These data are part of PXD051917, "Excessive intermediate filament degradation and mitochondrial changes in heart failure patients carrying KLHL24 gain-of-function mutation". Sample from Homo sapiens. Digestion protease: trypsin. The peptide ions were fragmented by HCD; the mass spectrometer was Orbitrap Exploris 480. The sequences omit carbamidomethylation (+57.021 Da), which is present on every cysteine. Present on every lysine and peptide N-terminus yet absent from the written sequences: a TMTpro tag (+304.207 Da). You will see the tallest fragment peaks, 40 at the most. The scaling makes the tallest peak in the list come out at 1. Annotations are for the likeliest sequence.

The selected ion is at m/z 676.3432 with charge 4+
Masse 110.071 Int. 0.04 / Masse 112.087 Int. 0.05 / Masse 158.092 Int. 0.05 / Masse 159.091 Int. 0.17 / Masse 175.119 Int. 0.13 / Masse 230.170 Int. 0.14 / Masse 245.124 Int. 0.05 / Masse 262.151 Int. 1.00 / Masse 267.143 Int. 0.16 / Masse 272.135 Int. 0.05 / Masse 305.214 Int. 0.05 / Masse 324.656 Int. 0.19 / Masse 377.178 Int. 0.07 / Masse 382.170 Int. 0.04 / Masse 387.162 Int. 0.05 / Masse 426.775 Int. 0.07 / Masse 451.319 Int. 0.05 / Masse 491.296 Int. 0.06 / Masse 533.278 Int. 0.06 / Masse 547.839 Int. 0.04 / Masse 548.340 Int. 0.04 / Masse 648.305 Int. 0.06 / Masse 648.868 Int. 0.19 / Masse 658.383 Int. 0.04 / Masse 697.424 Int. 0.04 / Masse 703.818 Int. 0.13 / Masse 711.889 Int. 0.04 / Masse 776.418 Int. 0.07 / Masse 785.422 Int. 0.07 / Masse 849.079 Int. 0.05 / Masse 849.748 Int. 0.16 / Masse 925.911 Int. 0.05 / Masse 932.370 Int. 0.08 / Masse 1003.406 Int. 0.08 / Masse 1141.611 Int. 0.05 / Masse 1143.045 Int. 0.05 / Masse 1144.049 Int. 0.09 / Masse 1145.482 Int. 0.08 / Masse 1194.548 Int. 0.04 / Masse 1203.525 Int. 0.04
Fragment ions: 112.087 is imm. R-NH3, 158.092 is y1-NH3, 159.091 is imm. W, 175.119 is y1, 245.124 is y2-NH3, 262.151 is y2, 267.143 is y4^2, 272.135 is int. DR, 305.214 is tag ion, 324.656 is y5^2, 377.178 is y3, 382.170 is y6^2, 387.162 is int. DDR, 426.775 is b2^2, 491.296 is b3^2, 533.278 is y4, 547.839 is b4^2, 548.340 is b4^2 13C, 648.305 is y5, 648.868 is b6^2, 703.818 is y12^2, 776.418 is b8-H2O^2, 785.422 is b8^2, 925.911 is y16^2, 932.370 is y8-NH3, 1003.406 is y9-NH3, 1203.525 is y11-NH3
Match: KDELSDWSLAGEDDRDSR (confidence 0.99)
Precursor error: -0.1 ppm
Intensity explained: 78%
Bonds covered: 11 of 17
From protein: RNA-binding protein FXR1 (FXR1, P51114)
Residues: 416-433
Protein's organism: Homo sapiens
Observed mass: 2701.344 Da